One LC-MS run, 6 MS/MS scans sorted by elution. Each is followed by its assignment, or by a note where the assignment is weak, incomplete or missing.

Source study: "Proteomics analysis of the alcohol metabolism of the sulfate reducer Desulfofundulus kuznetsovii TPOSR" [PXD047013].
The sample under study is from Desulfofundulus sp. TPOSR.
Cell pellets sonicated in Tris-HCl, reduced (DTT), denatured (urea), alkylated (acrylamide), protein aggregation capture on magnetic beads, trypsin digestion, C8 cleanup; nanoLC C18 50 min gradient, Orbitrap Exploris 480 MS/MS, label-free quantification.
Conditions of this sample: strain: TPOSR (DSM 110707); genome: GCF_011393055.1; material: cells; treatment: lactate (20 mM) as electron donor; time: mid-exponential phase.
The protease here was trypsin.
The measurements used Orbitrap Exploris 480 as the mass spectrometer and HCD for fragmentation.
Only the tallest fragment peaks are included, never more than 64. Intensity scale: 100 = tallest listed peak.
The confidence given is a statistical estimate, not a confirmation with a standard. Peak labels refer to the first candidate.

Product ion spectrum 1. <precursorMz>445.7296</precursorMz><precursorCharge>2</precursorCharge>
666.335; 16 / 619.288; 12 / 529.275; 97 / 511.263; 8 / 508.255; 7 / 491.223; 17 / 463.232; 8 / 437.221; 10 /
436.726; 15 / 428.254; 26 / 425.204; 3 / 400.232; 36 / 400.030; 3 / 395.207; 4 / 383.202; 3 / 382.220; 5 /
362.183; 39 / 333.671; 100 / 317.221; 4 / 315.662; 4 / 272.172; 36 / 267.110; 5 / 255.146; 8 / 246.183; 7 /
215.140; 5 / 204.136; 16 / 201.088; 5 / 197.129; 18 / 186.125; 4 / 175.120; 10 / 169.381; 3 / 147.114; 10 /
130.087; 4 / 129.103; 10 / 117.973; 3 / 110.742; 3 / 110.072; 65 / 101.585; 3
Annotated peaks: y1 at 175.120, y2 at 272.172, y3 at 400.232, y4 at 529.275, y5 at 666.335, y5^2 at 333.671, b3 at 362.183, b4 at 491.223, b5 at 619.288, y2-NH3 at 255.146, y3-H2O at 382.220, y3-NH3 at 383.202, y4-H2O at 511.263, a2 at 197.129, a4 at 463.232, parent-H2O^2 at 436.726, parent-NH3^2 at 437.221, int. HE at 267.110, int. IHEQ at 508.255, H immonium at 110.072
Sequence: (pyro)-EIHEQPR - medium
Neutral mass: 889.445 Da

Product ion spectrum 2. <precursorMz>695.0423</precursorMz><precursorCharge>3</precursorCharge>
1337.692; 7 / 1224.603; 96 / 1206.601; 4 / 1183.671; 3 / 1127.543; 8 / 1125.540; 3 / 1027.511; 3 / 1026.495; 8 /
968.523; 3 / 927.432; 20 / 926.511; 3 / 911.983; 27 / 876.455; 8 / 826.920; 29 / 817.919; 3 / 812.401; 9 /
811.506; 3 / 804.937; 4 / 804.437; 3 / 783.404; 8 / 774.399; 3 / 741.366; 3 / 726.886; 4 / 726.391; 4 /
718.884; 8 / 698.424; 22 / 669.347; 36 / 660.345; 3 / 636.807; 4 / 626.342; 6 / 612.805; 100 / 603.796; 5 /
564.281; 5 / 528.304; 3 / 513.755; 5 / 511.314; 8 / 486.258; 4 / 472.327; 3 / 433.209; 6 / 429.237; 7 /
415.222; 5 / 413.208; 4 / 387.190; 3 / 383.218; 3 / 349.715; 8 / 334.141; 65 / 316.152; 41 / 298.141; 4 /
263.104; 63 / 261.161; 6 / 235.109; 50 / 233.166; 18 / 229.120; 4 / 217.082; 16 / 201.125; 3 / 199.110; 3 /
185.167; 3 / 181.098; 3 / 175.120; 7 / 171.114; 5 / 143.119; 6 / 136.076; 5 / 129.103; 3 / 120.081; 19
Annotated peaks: y1 at 175.120, y4 at 472.327, y6 at 698.424, y6^2 at 349.715, y7 at 811.506, y10 at 1183.671, y12^2 at 726.391, y14^2 at 804.437, y16^2 at 911.983, y17^2 at 968.523, b2 at 261.161, b11^2 at 636.807, a2 at 233.166, F immonium at 120.081, y14^2 13C at 804.937
Sequence: FLSQGVHMKEDIPEILAR - fairly high
Elemental formula: C93H151N25O27S; Precursor error: +5.7 ppm; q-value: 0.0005; Neutral mass: 2082.105 Da

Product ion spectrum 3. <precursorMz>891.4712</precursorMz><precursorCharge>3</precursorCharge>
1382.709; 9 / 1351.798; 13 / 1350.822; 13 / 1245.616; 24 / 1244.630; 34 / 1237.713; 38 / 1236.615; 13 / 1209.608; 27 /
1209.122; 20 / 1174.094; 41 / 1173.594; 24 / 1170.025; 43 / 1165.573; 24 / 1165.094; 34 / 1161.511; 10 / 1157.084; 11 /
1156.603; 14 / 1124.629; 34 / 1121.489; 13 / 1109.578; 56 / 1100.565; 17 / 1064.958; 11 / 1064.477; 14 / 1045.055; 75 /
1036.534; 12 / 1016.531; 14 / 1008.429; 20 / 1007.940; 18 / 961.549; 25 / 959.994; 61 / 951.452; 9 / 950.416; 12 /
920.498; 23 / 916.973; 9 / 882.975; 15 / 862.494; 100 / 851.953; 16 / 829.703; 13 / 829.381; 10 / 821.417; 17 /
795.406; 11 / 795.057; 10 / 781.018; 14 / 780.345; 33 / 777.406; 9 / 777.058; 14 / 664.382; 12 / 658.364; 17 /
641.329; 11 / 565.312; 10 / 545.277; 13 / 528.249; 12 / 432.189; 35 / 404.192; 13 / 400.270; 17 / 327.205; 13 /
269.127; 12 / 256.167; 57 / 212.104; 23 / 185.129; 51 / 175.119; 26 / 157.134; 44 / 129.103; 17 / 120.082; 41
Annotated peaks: y1 at 175.119, y4 at 565.312, y5 at 664.382, y12^2 at 795.406, y13^2 at 851.953, y15^2 at 959.994, y16^2 at 1016.531, y17^2 at 1045.055, y18^2 at 1109.578, y19^2 at 1173.594, y20^2 at 1209.122, y21^2 at 1244.630, b2 at 185.129, b3 at 256.167, b4 at 327.205, b7 at 641.329, y17-NH3^2 at 1036.534, y18-H2O^2 at 1100.565, y19-NH3^2 at 1165.094, a2 at 157.134, y19^2 13C at 1174.094
Sequence: ALAAQEGISELTEEHW(ox)KVVNYLR - very low; alternatively ALAAQEGISELTEEH(ox)WKVVNYLR - very low
Same sequence; the site is what is uncertain.
Neutral mass: 2671.392 Da

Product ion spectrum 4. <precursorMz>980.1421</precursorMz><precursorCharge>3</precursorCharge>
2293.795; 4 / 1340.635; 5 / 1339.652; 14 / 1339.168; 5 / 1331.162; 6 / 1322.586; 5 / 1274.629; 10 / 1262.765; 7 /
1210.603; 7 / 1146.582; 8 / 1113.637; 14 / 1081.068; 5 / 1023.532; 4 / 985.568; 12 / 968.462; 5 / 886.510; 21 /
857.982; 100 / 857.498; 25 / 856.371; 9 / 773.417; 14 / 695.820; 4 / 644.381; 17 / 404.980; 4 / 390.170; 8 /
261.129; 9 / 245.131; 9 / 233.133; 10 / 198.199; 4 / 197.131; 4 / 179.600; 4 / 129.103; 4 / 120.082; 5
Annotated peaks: y6 at 644.381, y7 at 773.417, y8 at 886.510, y9 at 985.568, y10 at 1113.637, y18^2 at 1023.532, y19^2 at 1081.068, y20^2 at 1146.582, y23^2 at 1339.652, b2 at 261.129, b3 at 390.170, y23-NH3^2 at 1331.162, b2-CH4SO at 197.131, a2 at 233.133
Sequence: M(ox)LEQEMN(deam)NRYGAEEIQVLEGLEAVR - medium; alternatively M(ox)LEQEMNN(deam)RYGAEEIQVLEGLEAVR - very low
Same sequence; the site is what is uncertain.
Neutral mass: 2937.404 Da

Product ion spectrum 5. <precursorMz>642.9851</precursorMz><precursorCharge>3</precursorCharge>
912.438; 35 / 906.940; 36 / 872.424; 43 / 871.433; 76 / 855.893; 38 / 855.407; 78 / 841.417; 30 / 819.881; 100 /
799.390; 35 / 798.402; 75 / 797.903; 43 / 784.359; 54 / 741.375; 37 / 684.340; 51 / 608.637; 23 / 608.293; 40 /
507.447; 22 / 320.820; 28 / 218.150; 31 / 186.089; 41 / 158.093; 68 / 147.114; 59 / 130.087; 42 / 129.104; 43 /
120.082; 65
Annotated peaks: y1 at 147.114, y2 at 218.150, y13^2 at 684.340, y15^2 at 797.903, y16^2 at 871.433, y17^2 at 906.940, b2 at 186.089, y1-H2O at 129.104, y1-NH3 at 130.087, a2 at 158.093, F immonium at 120.082, y15^2 13C at 798.402
Sequence: NAFNIGLPIFESPEAAAK with a calcium ion in place of two protons (+37.947 Da) (unlocalised) - low
Neutral mass: 1925.933 Da

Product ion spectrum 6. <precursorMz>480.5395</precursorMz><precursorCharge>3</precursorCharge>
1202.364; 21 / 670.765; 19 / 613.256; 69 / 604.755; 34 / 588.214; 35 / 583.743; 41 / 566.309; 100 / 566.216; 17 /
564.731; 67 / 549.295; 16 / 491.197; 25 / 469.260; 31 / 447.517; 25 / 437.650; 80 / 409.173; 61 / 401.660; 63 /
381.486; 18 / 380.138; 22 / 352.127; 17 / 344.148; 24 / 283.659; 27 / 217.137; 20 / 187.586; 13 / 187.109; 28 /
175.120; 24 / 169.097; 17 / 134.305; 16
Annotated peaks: y1 at 175.120, y3 at 469.260, y4 at 566.309, y4^2 at 283.659, y7^2 at 491.197, y8^2 at 564.731, y9^2 at 613.256, y9^3 at 409.173, y10^2 at 670.765, y10^3 at 447.517, a2 at 187.109
Sequence: VDPFFDDPFFR, carrying a calcium ion in place of two protons (+37.947 Da) at an undetermined site - fairly high
Neutral mass: 1438.597 Da